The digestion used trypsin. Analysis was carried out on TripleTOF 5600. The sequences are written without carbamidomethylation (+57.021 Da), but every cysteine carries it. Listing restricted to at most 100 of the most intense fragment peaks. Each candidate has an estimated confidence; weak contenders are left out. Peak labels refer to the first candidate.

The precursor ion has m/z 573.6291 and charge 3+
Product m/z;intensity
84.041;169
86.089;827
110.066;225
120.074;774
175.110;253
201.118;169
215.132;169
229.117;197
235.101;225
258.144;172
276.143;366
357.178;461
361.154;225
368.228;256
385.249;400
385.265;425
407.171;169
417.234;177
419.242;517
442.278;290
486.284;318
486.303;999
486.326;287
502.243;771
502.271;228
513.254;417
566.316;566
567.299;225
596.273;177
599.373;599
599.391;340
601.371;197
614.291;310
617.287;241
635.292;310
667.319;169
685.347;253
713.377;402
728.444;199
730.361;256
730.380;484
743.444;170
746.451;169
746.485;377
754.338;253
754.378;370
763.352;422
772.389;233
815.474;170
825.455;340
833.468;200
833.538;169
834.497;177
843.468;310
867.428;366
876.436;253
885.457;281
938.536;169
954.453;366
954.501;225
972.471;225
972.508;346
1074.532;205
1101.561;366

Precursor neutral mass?
Evaluating 3 × (m/z − 1.00728) gives 1717.865 Da.

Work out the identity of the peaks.
y4	502.243
b3	357.178
b6	763.352
y7-H2O	825.455
b5	635.292
y6	730.361
b7	876.436
y5	617.287
b8-NH3	972.471
b2	229.117
y2-H2O	258.144
y8-H2O	938.536

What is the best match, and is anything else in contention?
VEQMFQILLDPEEK - very strong

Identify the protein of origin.
Protein unc-45 homolog A (UNC45A, Q9H3U1), residues 153 to 166.

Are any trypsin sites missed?
Count: 0.

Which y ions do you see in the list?
y4, y5 and y6.